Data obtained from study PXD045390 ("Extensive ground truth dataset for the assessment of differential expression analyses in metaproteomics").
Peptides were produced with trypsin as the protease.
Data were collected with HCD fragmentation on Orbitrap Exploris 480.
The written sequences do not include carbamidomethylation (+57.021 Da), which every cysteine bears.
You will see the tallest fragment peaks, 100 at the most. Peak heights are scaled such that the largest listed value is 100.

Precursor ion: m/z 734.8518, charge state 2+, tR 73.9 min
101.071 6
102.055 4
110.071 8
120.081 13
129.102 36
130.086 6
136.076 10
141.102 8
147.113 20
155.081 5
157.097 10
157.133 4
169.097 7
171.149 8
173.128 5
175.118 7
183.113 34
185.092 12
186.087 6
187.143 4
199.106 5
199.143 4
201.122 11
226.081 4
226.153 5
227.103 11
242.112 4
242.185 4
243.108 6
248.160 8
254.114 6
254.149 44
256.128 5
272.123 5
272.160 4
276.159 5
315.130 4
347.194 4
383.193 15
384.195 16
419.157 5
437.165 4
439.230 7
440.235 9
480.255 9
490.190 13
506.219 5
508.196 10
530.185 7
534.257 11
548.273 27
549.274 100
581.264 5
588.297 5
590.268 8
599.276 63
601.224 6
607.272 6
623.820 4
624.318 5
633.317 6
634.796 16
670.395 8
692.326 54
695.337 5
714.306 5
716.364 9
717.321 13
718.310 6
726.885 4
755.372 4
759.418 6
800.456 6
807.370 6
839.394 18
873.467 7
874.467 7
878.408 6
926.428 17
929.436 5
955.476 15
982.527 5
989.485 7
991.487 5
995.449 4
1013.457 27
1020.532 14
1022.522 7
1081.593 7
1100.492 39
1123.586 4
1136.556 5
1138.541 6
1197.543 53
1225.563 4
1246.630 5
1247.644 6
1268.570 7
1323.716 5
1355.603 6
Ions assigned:
147.113  y1 +K
248.160  y2 +T
692.326  y6
839.394  y7 +F
926.428  y8 +S
1013.457  y9 +S
1100.492  y10 +S
1197.543  y11 +P
599.276  y11++
1268.570  y12 +A
634.796  y12++
1355.603  y13 +S
201.122  b2 +LS
272.160  b3 +A
129.102  y1-H2O
130.086  y1-NH3
995.449  y9-H2O
590.268  y11-H2O++
183.113  b2-H2O
254.149  b3-H2O
173.128  a2
141.102  AP-CO internal
157.097  PS-CO internal
169.097  AP internal
185.092  PS internal
254.114  PSS-H2O internal
256.128  SAP internal
272.123  PSS internal
120.081  F immonium
Proposed sequence: LSAPSSSFPDTMTK (near certain)
Modifications: none
Chemical formula: C63H101N15O23S
Monoisotopic mass: 1467.6915 Da
Precursor error: -1.7 ppm
Share of listed intensity explained: 48%
Cleavages seen: 10 of 13
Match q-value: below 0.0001
Observed mass: 1467.689 Da
Residues whose order the peaks leave open: P9-M12